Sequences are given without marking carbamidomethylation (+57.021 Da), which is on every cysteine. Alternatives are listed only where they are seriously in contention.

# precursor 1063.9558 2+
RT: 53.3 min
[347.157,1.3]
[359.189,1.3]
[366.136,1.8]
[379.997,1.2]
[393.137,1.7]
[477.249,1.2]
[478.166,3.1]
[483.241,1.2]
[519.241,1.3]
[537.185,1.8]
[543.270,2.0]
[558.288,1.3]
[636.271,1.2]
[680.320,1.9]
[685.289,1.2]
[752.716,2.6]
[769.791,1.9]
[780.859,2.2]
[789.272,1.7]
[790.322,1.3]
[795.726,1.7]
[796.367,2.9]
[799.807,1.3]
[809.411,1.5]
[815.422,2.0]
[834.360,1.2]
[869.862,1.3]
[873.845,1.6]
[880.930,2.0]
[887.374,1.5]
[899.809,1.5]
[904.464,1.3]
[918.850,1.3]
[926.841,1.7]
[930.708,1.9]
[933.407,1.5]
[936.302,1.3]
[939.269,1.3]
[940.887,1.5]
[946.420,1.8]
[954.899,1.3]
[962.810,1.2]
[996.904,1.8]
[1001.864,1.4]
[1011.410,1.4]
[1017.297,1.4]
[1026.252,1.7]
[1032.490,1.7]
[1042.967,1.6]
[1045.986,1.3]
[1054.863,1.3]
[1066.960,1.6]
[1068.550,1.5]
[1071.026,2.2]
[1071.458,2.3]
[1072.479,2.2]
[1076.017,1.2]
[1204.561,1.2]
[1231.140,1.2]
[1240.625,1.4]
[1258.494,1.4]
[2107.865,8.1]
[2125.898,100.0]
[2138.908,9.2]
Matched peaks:
| m/z | ion |
|---|---|
| 680.320 | y6 |
| 1258.494 | y11 |
| 359.189 | y3-18 |
| 873.845 | y15-17(2+) |
Candidate peptides:
1. YTVIDNYGCM(ox)VDGM(ox)VTEK - tentative, 60%
Neutral mass: 2125.897 Da

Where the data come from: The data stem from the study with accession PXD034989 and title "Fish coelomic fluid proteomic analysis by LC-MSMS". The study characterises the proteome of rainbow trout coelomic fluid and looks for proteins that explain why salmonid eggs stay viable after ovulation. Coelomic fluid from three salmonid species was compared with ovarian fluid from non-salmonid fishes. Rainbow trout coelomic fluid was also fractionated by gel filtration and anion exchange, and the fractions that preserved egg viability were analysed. The peptides result from digestion with trypsin. Acquired on timsTOF Pro.